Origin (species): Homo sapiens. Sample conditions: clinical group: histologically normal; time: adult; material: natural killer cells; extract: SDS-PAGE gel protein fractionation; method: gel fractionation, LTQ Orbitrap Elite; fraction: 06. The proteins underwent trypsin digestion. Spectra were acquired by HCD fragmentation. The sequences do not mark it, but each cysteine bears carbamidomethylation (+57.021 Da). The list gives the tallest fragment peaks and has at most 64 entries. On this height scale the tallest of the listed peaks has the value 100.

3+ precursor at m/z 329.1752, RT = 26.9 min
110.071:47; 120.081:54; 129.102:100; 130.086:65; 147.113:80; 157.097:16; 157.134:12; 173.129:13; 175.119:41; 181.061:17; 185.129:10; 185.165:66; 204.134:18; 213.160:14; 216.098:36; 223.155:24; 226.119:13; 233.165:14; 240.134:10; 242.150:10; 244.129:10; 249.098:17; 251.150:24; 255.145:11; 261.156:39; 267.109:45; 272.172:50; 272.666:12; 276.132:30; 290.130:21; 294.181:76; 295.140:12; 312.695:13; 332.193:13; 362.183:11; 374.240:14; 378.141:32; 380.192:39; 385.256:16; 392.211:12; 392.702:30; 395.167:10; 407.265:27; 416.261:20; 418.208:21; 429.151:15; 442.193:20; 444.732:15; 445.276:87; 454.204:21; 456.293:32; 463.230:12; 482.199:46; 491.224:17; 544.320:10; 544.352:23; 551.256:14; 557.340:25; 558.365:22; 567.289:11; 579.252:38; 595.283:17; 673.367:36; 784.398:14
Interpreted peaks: 147.11 = y1, 294.18 = y2, 407.27 = y3, 204.13 = y3(2+), 544.32 = y4, 272.67 = y4(2+), 673.37 = y5, 444.73 = y7(2+), 442.19 = b4, 579.25 = b5, 290.13 = b5(2+), 129.10 = y1-H2O, 130.09 = y1-NH3, 784.40 = y6-NH3, 392.21 = y6-H2O(2+), 392.70 = y6-NH3(2+), 295.14 = b3-H2O, 157.10 = a2, 551.26 = a5, 362.18 = int(EHI-H2O), 380.19 = int(EHI), 395.17 = int(QEH), 482.20 = int(SQEH), 110.07 = immonium H, 120.08 = immonium F
Leading candidate: PSQEHIFK
Confidence: 99%
Close rivals: none
Modified residues: none | Formula: C45H68N12O13 | Calculated monoisotopic mass: 984.5029 Da | Precursor mass error: +0.9 ppm | Matched intensity: 47% | From protein: Integrin alpha-X (ITGAX, P20702) | Residues: 308-315 | Organism: Homo sapiens | Neutral mass: 984.504 Da